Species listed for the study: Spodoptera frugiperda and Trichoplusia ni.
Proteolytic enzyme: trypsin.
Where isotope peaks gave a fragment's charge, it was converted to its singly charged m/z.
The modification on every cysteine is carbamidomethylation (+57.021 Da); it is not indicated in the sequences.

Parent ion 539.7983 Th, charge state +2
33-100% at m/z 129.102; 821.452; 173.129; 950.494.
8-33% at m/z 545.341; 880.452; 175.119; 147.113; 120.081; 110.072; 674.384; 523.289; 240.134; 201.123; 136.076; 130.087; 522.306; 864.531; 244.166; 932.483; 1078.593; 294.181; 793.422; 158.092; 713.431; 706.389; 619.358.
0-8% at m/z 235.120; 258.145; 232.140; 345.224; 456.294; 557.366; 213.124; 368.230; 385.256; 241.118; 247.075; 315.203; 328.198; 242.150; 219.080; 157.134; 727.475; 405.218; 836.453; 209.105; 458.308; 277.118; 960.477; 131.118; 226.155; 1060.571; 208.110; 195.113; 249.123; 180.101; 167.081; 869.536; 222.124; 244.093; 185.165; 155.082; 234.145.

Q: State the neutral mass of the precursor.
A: Computed: 1077.582 Da. Method: (m/z − 1.00728) × 2.

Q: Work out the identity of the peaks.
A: 175.119 (y1), 232.140 (y2), 345.224 (y3), 458.308 (y4), 545.341 (y5), 674.384 (y6), 821.452 (y7), 950.494 (y8), 258.145 (b2), 405.218 (b3), 158.092 (y1-NH3), 328.198 (y3-NH3), 932.483 (y8-H2O), 240.134 (b2-H2O), 241.118 (b2-NH3), 1078.593 (p), 120.081 (Imm-F)

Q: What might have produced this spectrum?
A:
- KEFESILGR (firm, 99%)

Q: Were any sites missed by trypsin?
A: The number of missed sites is 1: after K1.